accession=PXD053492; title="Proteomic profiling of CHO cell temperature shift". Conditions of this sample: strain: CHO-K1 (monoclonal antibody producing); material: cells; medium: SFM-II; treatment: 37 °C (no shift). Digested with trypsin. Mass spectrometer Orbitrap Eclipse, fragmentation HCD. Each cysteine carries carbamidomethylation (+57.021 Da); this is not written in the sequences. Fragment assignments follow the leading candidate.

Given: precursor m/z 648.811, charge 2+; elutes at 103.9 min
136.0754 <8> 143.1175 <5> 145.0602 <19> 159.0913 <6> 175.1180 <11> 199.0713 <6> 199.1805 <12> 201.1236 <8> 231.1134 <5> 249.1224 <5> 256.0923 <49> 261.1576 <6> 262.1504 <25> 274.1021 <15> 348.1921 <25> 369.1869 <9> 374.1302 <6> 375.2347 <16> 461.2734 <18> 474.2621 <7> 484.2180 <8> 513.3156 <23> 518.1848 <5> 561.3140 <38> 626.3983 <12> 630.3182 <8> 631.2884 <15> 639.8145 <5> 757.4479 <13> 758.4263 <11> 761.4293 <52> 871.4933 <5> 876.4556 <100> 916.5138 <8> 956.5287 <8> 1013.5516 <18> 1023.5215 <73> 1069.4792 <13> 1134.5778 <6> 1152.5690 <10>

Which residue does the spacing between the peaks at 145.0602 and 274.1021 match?
With a residue mass of 129.0426, glutamate (E) matches the gap of 129.0419.

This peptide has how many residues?
Peptide length = 11 residues.

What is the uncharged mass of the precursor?
1295.607 Da, the result of (m/z minus 1.00728) times 2.

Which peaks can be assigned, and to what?
  145.0602 b2
  159.0913 W immonium
  175.1180 y1
  201.1236 int LS
  256.0923 b3-H2O
  262.1504 y2
  274.1021 b3
  375.2347 y3
  518.1848 b5-H2O
  561.3140 y4
  639.8145 prec-H2O++
  761.4293 y6
  876.4556 y7
  1023.5215 y8
  1152.5690 y9

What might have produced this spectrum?
GSEFDLSWISR
Reliability: 99%

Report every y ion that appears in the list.
y1, y2, y3, y4, y6, y7, y8 and y9.

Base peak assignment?
m/z 876.4556 is identified as y7, representing the last 7 residues (DLSWISR), charge 1+.

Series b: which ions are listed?
b2 and b3.